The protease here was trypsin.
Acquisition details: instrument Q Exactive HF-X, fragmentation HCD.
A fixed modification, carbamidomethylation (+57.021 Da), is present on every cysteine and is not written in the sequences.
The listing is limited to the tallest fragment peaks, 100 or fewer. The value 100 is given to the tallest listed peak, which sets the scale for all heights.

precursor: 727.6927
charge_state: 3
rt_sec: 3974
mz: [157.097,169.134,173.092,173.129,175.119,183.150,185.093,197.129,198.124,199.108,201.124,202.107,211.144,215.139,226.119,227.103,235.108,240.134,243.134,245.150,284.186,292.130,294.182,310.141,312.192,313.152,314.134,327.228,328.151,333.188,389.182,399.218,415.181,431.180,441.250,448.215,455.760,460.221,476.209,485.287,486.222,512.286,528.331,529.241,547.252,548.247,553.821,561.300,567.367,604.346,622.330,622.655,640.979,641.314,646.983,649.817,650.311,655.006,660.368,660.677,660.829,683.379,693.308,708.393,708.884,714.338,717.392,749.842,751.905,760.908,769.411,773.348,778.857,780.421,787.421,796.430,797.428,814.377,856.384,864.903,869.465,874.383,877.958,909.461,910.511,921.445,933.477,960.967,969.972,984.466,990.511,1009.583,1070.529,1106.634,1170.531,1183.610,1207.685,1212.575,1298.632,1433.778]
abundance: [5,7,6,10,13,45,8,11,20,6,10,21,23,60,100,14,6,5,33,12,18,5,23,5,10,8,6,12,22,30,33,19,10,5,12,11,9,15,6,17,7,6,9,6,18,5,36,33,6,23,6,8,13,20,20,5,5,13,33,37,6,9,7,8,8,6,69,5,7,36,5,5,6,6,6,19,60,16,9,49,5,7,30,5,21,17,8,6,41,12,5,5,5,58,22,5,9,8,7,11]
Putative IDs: {"IEPLTAEEKGEGEDEIFFK": "99%"}
PTMs: none
Theoretical neutral mass: 2180.0525 Da
Error: +1.7 ppm
Intensity explained: 26%
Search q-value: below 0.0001
Stretches of unproven order: I1-E2, T5-A6, G10-E11, G12-D14, F18-K19
Marked peaks:
mz,ion
215.139,a2
243.134,b2
294.182,y2
312.192,a3
333.188,y5-H2O^2+
431.180,internal-TAEE
441.250,y3
641.314,internal-PLTAEE
646.983,y17^3+
649.817,y11^2+
683.379,y5
714.338,y12^2+
749.842,b14^2+
778.857,y13^2+
814.377,b15^2+
856.384,y15-NH3^2+
864.903,y15^2+
921.445,y16^2+
960.967,y17-H2O^2+
969.972,y17^2+
984.466,y8
1170.531,y10
1298.632,y11
Further peaks fit a co-eluting peptide: ISPQYASPETPVIHVLDASR (3+), giving y1 175.119, b2 201.124, y4 448.215, y5 561.300, y6 660.368, y7 797.428, y8 910.511, y9 1009.583, y10 1106.634, y11 1207.685, y13 1433.778